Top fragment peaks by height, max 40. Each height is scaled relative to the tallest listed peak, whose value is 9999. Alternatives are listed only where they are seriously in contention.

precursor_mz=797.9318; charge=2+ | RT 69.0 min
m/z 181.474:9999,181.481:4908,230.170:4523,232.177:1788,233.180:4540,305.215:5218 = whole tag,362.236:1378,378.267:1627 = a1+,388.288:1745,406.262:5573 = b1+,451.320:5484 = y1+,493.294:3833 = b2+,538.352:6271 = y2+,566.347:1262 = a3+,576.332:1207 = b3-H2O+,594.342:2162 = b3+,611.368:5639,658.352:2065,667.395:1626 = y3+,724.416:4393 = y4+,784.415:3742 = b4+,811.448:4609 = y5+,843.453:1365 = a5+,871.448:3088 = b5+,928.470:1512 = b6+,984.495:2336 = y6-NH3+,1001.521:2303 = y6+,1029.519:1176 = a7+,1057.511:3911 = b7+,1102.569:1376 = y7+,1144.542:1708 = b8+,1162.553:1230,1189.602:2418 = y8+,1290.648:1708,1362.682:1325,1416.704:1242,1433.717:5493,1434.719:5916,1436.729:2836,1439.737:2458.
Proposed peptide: [+304.2071]-TSTW[+3.9949]SGESK[+304.2071]
Match confidence: very likely
Competing matches: -
Modified residues: a TMTpro tag on the N-terminus, oxidation to kynurenine on W4 and a TMTpro tag on K9
Elemental formula: C56[13C]14H113N13[15N]4O24
Share of listed intensity explained: 54%
Protein match: Nucleolin (Ncl, P09405)
Observed mass: 1593.849 Da
Residues the ladder does not order: none

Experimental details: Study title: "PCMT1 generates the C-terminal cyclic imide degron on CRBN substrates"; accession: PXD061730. Species listed for the study: Homo sapiens and Mus musculus. Experimental condition: run type: fraction series; material: hippocampus; tmt channels: wild type and Crbn knockout mice (4 each); fraction: 7. The proteins had been digested by trypsin. Which instrument and fragmentation? Orbitrap Eclipse and HCD.